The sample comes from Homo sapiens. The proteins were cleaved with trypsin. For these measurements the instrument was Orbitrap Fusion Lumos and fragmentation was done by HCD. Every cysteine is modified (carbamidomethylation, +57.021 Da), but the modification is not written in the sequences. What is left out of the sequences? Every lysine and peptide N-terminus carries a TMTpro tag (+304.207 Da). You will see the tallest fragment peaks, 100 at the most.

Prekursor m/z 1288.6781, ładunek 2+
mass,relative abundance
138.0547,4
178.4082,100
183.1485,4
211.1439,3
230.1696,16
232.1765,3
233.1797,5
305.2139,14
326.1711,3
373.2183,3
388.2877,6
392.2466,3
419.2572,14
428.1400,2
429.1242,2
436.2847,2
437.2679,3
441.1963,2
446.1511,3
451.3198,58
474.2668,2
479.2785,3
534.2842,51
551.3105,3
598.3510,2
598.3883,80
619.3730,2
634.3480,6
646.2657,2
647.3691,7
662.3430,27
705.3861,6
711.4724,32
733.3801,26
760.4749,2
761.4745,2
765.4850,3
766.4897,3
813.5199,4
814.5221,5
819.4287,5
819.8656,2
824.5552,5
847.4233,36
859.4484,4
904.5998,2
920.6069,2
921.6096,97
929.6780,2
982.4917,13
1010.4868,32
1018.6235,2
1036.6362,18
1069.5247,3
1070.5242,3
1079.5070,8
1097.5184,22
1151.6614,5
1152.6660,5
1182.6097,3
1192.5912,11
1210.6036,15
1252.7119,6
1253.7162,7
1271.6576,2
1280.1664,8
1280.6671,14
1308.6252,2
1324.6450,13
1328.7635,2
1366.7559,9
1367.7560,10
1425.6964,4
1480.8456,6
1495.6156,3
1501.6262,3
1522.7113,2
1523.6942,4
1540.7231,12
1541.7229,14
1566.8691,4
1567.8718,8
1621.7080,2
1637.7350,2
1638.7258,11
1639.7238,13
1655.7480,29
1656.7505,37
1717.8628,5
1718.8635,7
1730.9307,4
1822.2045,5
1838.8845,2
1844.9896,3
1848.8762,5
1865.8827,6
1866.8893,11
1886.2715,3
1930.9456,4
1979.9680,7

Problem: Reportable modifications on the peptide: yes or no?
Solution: The answer is no.

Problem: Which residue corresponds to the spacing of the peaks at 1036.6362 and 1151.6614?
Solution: The residue mass of aspartate (D) is 115.0269, which matches the gap of 115.0252.

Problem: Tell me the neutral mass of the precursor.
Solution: It comes to 2575.342 Da, via (m/z − 1.00728) × 2.

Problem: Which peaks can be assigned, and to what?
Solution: y1 +K = 451.3198 | y2 +F = 598.3883 | y3 +I = 711.4724 | y4 +L = 824.5552 | y5 +P = 921.6096 | y6 +D = 1036.6362 | y7 +D = 1151.6614 | y8 +T = 1252.7119 | y9 +N = 1366.7559 | y11 +SL = 1566.8691 | b1 +N = 419.2572 | b2 +D = 534.2842 | b3 +Q = 662.3430 | b4 +A = 733.3801 | b5 +N = 847.4233 | b6 +Y = 1010.4868 | b7 +S = 1097.5184 | b8 +L = 1210.6036 | b9 +N = 1324.6450 | b10 +T = 1425.6964 | b11 +D = 1540.7231 | b12 +D = 1655.7480 | b14 +PL = 1865.8827 | y6-H2O = 1018.6235 | b7-H2O = 1079.5070 | b8-H2O = 1192.5912 | b11-H2O = 1522.7113 | b11-NH3 = 1523.6942 | b12-H2O = 1637.7350 | b12-NH3 = 1638.7258 | a3 = 634.3480 | a4 = 705.3861 | a5 = 819.4287 | a6 = 982.4917 | a7 = 1069.5247 | a8 = 1182.6097 | p-NH3²⁺ = 1280.1664 | int. PL-CO = 183.1485 | int. PL = 211.1439 | int. DPL = 326.1711 | int. DDPL = 441.1963 | int. NTDD = 446.1511 | tag ion = 305.2139 | a7 M+1 = 1070.5242 | y7 M+1 = 1152.6660 | y8 M+1 = 1253.7162 | p-NH3²⁺ M+1 = 1280.6671 | y9 M+1 = 1367.7560 | b11 M+1 = 1541.7229 | b12-NH3 M+1 = 1639.7238 | b12 M+1 = 1656.7505 | b14 M+1 = 1866.8893

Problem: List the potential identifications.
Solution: NDQANYSLNTDDPLIFK
Certainty: 99%

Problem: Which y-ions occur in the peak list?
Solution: y1, y2, y3, y4, y5, y6, y7, y8, y9 and y11.

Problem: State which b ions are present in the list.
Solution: b1, b2, b3, b4, b5, b6, b7, b8, b9, b10, b11, b12 and b14.

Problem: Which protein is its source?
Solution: Adenosine deaminase (ADA, P00813), residues 285 to 301.

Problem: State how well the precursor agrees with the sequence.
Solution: With a calculated m/z of 1288.6780, the error comes to 0.0 ppm.